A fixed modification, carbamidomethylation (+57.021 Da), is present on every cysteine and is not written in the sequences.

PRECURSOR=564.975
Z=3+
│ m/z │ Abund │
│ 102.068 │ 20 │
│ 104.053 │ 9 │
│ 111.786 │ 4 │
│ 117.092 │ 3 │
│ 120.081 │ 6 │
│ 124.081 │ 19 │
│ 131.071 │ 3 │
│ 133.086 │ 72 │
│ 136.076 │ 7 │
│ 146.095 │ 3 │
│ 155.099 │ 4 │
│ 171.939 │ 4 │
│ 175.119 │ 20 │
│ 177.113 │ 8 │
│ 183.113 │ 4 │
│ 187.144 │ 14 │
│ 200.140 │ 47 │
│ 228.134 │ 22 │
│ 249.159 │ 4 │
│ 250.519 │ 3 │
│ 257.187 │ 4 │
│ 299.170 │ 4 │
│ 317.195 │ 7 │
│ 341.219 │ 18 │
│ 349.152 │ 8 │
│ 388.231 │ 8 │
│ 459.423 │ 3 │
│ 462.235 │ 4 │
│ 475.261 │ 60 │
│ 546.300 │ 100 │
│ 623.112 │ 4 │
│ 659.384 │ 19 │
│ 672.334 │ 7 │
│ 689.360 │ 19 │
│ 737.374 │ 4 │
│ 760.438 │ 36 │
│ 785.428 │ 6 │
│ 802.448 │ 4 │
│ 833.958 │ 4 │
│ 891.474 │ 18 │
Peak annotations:
175.12,y1
317.20,y3
388.23,y4
475.26,y5
546.30,y6
659.38,y7
760.44,y8
891.47,y9
228.13,b2
341.22,b3
689.36,b6
802.45,b7
672.33,b6-NH3
785.43,b7-NH3
200.14,a2
299.17,int(NAL)
349.15,int(YNA)
462.24,int(LYNA)
104.05,Imm-M
136.08,Imm-Y
Proposed peptides:
1. NLLYNALMTIASAAAR	0.99
Mods: none; Molecular formula: C74H125N21O22S; Intensity explained: 69%; Cleavages seen: 11 of 15; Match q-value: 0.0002; From protein: Succinate dehydrogenase [ubiquinone] flavoprotein subunit, mitochondrial (Tb08.30K1.380, Q57TV5); Precursor neutral mass: 1691.903 Da; Residues whose order the peaks leave open: N1-L2, Y4-A6

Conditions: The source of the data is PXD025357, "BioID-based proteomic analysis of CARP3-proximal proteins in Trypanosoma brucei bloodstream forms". This one is from Trypanosoma brucei. BioID streptavidin enrichment; short SDS-PAGE single band, reduction, alkylation, in-gel trypsin digest; nanoLC C18 108 min gradient on Q Exactive, positive mode, top-12 data-dependent HCD. Conditions of this sample: material: cells; time: bloodstream form. Peptides were generated by digestion with trypsin. For these measurements the instrument was Q Exactive. Note that fragments of known charge are reported as if singly charged.